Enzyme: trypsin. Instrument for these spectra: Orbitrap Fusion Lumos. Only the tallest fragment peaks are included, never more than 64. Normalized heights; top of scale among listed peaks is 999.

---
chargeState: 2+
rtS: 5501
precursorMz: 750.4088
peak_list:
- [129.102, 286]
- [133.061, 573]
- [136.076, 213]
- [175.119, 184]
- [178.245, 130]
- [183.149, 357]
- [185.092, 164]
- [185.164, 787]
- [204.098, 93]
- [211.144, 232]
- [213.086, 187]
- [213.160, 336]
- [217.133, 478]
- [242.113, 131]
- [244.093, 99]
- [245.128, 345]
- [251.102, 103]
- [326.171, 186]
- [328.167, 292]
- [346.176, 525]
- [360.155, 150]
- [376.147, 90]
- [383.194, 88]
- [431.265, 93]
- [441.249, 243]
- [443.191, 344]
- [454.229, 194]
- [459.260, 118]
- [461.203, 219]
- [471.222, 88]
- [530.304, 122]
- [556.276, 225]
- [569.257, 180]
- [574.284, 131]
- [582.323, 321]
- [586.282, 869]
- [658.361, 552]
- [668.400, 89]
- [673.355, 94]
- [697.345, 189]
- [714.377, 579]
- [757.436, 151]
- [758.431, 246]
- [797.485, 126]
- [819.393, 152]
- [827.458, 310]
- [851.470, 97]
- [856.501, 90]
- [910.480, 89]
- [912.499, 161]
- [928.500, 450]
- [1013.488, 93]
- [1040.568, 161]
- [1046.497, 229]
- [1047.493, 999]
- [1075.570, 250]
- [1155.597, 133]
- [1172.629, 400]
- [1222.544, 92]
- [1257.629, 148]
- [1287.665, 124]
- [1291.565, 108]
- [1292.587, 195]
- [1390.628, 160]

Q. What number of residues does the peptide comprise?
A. It has 14 residues.

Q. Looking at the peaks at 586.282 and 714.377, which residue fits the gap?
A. That is a gap of 128.095, so it matches lysine (K) (residue mass 128.095).

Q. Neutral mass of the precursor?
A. A neutral mass of 1498.803 Da follows from (m/z − 1.00728) × 2.

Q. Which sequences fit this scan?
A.
#1 VLDPFTIKPIDGAN [confident]

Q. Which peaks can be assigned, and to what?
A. y1 at 133.061 | a2 at 185.164 | y2 at 204.098 | b2 at 213.160 | y3-NH3 at 244.093 | internal-LDP at 326.171 | internal-PFT-H2O at 328.167 | internal-PFT at 346.176 | internal-DPF at 360.155 | y4 at 376.147 | internal-PIDG at 383.194 | internal-PIDGA at 454.229 | internal-PFTI at 459.260 | internal-DPFT at 461.203 | y5-H2O at 471.222 | y6-NH3 at 569.257 | y6 at 586.282 | b6 at 673.355 | y7-NH3 at 697.345 | y7 at 714.377 | y8 at 827.458 | y9 at 928.500 | y10 at 1075.570 | y11-NH3 at 1155.597 | y11 at 1172.629 | y12 at 1287.665

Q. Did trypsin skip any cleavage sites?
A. No missed cleavages.

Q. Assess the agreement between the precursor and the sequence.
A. With a calculated m/z of 750.4088, the error comes to -0.1 ppm.